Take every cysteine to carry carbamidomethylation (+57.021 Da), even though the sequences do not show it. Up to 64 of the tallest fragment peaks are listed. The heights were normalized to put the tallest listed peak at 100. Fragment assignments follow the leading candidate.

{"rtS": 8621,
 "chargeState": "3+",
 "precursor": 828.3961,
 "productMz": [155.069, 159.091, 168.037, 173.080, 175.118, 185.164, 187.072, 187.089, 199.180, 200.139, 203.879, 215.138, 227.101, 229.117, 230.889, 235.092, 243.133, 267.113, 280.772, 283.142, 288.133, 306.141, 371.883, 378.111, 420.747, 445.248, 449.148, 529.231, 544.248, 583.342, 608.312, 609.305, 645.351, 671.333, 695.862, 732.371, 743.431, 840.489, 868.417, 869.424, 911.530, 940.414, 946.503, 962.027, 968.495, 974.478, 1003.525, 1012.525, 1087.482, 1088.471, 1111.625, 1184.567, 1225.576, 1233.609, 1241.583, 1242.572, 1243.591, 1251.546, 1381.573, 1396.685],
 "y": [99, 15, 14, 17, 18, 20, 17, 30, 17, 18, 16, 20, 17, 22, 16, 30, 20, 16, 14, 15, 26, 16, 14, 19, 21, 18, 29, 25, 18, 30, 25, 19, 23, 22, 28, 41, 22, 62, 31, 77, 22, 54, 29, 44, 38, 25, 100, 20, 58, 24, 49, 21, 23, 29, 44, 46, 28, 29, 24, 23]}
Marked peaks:
732.371 → y6
946.503 → y8 +TI
1003.525 → y9 +G
1233.609 → y11 +MV
1396.685 → y12 +Y
529.231 → b4
940.414 → b8
1087.482 → b9 +F
544.248 → b9(2+)
1381.573 → b11 +YM
608.312 → y11-H2O(2+)
Best hit: YDHLPENAFYMVGTIEDVIEK (90%)
PTMs: none | Molecular formula: C113H167N25O36S | Calculated monoisotopic mass: 2482.1726 Da | Explained intensity: 24% | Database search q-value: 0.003 | Precursor neutral mass: 2482.166 Da | Stretches of unproven order: Y1-L4, P5-A8, T14-I15, E16-K21

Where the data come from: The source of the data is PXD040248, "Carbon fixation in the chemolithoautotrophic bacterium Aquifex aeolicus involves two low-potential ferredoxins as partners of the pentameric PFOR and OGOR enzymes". Organism(s): Aquifex aeolicus. The sample: strain: VF5; material: cells; medium: SME mineral medium with thiosulfate under H2/CO2; time: late exponential phase; extract: total protein extract (5% SDS), S-Trap digestion. The enzyme used for digestion was trypsin. Data were collected with HCD fragmentation on Q Exactive.